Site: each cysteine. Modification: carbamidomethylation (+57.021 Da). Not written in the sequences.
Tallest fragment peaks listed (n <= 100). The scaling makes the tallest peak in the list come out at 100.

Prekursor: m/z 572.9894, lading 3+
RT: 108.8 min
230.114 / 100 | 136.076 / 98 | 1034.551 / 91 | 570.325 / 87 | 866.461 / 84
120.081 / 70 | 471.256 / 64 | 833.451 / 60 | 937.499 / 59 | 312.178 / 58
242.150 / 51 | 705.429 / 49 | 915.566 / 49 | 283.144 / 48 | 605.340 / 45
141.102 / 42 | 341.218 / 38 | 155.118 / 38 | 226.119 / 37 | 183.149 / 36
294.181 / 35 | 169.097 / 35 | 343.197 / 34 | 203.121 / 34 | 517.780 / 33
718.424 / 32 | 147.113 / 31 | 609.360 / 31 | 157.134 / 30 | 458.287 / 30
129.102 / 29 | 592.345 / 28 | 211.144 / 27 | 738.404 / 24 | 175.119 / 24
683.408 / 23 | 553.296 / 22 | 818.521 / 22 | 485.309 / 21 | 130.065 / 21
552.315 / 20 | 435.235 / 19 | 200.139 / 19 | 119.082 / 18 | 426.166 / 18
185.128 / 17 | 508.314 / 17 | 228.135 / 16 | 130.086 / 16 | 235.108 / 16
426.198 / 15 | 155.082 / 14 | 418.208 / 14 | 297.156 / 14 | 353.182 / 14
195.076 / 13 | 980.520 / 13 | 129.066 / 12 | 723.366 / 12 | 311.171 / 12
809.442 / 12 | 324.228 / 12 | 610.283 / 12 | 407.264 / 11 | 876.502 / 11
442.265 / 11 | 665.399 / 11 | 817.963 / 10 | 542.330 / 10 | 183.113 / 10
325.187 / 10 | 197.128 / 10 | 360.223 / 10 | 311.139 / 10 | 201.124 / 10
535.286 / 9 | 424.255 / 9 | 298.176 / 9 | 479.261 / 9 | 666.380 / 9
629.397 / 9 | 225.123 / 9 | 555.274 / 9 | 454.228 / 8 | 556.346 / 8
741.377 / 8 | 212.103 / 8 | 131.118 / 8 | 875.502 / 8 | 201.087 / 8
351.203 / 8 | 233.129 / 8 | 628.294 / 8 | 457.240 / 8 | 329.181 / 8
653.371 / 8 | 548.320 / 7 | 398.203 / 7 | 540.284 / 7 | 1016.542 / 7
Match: TQIQVLPAGAETTLFK (99%)
Mods: none
Precursor neutral mass: 1715.946 Da
Residues whose order the peaks leave open: T1-Q2
Fragment assignments:
- 230.114: b2+
- 1034.551: y10+
- 570.325: b5+
- 866.461: y8+
- 120.081: immonium F
- 471.256: b4+
- 937.499: y9+
- 341.218: int(IQV)
- 226.119: int(PAG)
- 294.181: y2+
- 343.197: b3+
- 517.780: y10++
- 147.113: y1+
- 609.360: y5+
- 129.102: y1-H2O+
- 738.404: y6+
- 683.408: b6+
- 553.296: b5-NH3+
- 552.315: b5-H2O+
- 508.314: y4+
- 130.086: y1-NH3+
- 426.198: int(PAGAE)
- 297.156: int(PAGA)
- 809.442: y7+
- 407.264: y3+
- 665.399: b6-H2O+
- 542.330: a5+
- 325.187: b3-H2O+
- 666.380: b6-NH3+
- 454.228: b4-NH3+
- 212.103: b2-H2O+
- 1016.542: y10-H2O+
Likely interfering peptide: YFDLGLPYR [z=2] - y1+ 175.119, b2+ 311.139, b3+ 426.166, y3+ 435.235, y4+ 548.320, y5+ 605.340, y6+ 718.424, y7+ 833.451, y8+ 980.520

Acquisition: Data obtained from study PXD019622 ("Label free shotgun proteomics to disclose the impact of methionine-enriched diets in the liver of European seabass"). The sample originates from Dicentrarchus labrax. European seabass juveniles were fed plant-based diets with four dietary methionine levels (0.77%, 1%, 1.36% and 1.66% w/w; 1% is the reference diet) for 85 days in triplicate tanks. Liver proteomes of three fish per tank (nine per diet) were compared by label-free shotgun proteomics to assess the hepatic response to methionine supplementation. Sample conditions: material: liver; time: 85 days of feeding. The proteins were cleaved with trypsin. Spectra from Q Exactive.